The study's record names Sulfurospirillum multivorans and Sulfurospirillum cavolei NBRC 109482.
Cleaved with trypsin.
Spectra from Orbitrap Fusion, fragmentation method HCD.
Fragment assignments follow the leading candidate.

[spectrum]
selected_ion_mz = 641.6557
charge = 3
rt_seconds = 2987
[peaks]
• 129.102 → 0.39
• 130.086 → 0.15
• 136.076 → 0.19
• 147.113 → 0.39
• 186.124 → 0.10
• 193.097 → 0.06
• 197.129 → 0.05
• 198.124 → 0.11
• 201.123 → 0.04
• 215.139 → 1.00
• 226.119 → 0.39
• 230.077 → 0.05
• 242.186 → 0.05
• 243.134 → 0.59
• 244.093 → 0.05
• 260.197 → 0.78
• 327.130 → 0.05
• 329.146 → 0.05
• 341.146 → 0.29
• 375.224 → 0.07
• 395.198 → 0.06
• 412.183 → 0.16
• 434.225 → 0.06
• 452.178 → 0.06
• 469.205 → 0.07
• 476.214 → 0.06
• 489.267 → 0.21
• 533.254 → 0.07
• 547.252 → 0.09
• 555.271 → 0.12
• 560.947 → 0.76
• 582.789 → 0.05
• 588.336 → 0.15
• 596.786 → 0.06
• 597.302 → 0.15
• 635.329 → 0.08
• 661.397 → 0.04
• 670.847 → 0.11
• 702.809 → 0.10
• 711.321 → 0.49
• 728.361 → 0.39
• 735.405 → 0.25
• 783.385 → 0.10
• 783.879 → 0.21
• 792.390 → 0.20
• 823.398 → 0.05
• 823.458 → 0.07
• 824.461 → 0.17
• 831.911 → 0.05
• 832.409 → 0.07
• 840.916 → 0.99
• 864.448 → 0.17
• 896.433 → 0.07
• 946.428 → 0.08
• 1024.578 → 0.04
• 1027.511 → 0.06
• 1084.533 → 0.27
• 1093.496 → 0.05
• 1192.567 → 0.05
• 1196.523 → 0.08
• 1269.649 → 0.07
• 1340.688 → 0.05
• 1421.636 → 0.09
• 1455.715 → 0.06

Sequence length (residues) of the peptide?
17 residues.

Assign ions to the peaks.
y1 147.113; y2 260.197; y3 375.224; y4 489.267; y5 588.336; y6 735.405; y7 864.448; y8 1027.511; y9 1084.533; y11 1269.649; y11++ 635.329; y12 1340.688; y12++ 670.847; y13 1455.715; y13++ 728.361; y14++ 792.390; y15++ 840.916; y15+++ 560.947; b2 243.134; y1-H2O 129.102; y1-NH3 130.086; y2-H2O 242.186; y14-H2O++ 783.385; y14-NH3++ 783.879; y15-H2O++ 831.911; y15-NH3++ 832.409; a2 215.139; GK internal 186.124; PQ-CO internal 198.124; PQ internal 226.119; ND internal 230.077; QD internal 244.093; VND internal 329.146; PQD internal 341.146; PQDA internal 412.183; PQDAG internal 469.205; FVND internal 476.214; PQDAGK internal 597.302; imm. Y 136.076

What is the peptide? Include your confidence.
IEPQDAGKGYEFVNDIK
Assignment confidence: confident
Next best: none